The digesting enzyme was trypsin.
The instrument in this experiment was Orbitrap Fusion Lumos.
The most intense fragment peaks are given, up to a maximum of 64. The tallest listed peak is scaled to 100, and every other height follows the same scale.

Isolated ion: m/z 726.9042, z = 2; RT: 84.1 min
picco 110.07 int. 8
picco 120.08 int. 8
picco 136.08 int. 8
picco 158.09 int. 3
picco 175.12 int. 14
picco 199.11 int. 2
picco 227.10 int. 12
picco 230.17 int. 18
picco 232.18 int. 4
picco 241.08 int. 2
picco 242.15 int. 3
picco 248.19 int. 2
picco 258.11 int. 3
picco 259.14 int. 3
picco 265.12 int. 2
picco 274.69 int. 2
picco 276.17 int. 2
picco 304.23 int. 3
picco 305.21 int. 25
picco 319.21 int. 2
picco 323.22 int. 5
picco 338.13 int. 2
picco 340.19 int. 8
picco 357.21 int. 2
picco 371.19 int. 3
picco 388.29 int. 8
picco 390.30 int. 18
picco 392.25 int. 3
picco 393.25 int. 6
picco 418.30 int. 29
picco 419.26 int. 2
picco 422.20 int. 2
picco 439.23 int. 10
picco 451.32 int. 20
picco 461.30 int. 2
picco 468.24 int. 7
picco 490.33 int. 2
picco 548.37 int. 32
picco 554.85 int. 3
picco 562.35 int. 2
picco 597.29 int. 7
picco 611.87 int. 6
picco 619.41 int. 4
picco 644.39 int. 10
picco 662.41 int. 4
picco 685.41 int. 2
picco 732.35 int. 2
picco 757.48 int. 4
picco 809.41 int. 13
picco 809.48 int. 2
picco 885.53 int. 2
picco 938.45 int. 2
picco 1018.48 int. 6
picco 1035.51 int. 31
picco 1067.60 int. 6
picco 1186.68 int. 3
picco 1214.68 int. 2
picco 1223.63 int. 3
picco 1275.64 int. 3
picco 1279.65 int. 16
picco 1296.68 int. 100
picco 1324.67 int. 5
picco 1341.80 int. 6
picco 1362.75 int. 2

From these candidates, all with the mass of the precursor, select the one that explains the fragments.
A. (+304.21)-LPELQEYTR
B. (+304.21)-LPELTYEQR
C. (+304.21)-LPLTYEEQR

A
The counts of b and y ions that match are 10 for A, 7 for B and 4 for C.

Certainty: 99%
Peak labels: 1035.51 [y(8)]; 418.30 [b(1)]; 305.21 [intact tag]; 390.30 [a(1)]; 175.12 [y(1)]; 809.41 [y(6)]; 439.23 [y(3)]; 644.39 [b(3)]; 340.19 [int(PEL)]; 136.08 [Y immonium]; 468.24 [int(PELQ)]; 597.29 [int(PELQE)]; 1018.48 [y(8)-NH3]; 757.48 [b(4)]; 259.14 [y(2)-NH3]; 158.09 [y(1)-NH3]; 371.19 [int(ELQ)]; 885.53 [b(5)]; 276.17 [y(2)]; 938.45 [y(7)]; 422.20 [y(3)-NH3]